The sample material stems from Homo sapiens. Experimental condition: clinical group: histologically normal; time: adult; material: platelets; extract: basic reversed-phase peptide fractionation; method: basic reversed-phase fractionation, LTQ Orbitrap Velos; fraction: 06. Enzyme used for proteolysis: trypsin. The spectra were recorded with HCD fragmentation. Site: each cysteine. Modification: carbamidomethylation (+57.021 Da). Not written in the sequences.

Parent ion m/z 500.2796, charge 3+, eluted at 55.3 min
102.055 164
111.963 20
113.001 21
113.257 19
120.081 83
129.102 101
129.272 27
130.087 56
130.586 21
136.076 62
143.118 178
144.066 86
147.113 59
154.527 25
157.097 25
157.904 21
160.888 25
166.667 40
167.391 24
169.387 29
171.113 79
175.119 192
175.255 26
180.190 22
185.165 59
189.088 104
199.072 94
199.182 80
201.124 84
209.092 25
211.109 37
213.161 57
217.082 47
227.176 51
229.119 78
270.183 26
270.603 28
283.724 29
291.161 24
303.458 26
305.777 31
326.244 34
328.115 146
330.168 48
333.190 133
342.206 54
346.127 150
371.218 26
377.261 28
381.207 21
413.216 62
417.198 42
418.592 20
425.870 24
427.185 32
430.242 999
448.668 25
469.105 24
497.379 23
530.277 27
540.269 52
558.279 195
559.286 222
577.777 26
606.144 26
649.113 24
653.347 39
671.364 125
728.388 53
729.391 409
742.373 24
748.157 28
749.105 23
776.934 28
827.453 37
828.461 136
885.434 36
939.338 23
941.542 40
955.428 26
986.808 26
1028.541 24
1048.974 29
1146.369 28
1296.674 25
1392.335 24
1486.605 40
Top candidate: DTEVLLVGLEPGTR
How sure: confident
Calculated mass: 1497.8039 Da
Mass error: +8.7 ppm
Backbone bonds with an ion: 10 of 13
Taxon: Homo sapiens
Residues the ladder does not order: D1-T2, V4-L5, G12-T13
Fragment annotation: y4 at 430.242, y7 at 729.391, y5 at 559.286, b5 at 558.279, y1 at 175.119, int GL-CO at 143.118, E immonium at 102.055, b3 at 346.127, b3-H2O at 328.115, y8 at 828.461, y3 at 333.190, b6 at 671.364, a2 at 189.088, int VG-CO at 129.102, b2-H2O at 199.072, int EV-CO at 201.124, int LL-CO at 199.182, int GL at 171.113, int EV at 229.119, y4-NH3 at 413.216, int VL-CO at 185.165, int VL at 213.161, int EVL at 342.206, b5-H2O at 540.269, int LL at 227.176, int TEV at 330.168, b2 at 217.082, y9 at 941.542, b6-H2O at 653.347, b8 at 827.453, int EV-H2O at 211.109, int VLL at 326.244, b4-H2O at 427.185, int LVG at 270.183, int VG at 157.097